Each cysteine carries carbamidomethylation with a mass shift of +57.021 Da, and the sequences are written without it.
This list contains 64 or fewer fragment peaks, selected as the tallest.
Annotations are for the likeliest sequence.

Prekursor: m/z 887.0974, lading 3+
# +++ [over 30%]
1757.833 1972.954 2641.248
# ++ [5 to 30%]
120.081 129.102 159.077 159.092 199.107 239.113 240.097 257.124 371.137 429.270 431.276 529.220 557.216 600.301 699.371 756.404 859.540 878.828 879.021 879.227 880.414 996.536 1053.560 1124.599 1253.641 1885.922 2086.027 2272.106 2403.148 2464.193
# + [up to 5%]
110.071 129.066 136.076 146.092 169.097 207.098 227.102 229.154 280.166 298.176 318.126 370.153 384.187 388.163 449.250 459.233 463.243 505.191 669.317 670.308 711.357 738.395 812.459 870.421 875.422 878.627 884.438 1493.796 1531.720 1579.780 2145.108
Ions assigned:
463.24  y3
600.30  y4
699.37  y5
812.46  y6
996.54  y8
1053.56  y9
1124.60  y10
1253.64  y11
1531.72  y13
1757.83  y15
1885.92  y16
1972.95  y17
2086.03  y18
2272.11  y19
2403.15  y20
257.12  b2
388.16  b3
870.42  y15-H2O 2+
239.11  b2-H2O
240.10  b2-NH3
370.15  b3-H2O
371.14  b3-NH3
557.22  b4-NH3
669.32  b5-H2O
670.31  b5-NH3
884.44  b7-H2O
2464.19  b21-NH3
129.07  internal AG
199.11  internal PE-CO
227.10  internal PE
280.17  internal PSI-H2O
298.18  internal PSI
318.13  internal MW
505.19  internal PEYD
110.07  immonium H
136.08  immonium Y
159.09  immonium W
Peptide: QQMWISKPEYDEAGPSIVHRKC
ID confidence: firm, 99%
Mods: only the fixed ones; Elemental formula: C116H179N33O35S2; Mass error: +0.8 ppm; Matched intensity: 55%; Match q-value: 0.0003; From protein: Actin, gamma-enteric smooth muscle (Actg2, P63268); Species: Mus musculus; Precursor neutral mass: 2658.270 Da; Order taken from the database: P8-E9, Y10-D11, P15-S16, R20-C22

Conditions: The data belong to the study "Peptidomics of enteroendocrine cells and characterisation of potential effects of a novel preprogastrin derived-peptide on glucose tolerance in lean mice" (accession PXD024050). The sample analysed here came from Mus musculus. FACS-sorted cells or tissue homogenised in 6 M guanidine HCl, 80% acetonitrile precipitation, HLB µElution SPE, reduction and alkylation; nano-flow LC-MS/MS on Q Exactive Plus, data-dependent acquisition, PEAKS identification. No digest: the peptides were measured without adding a protease.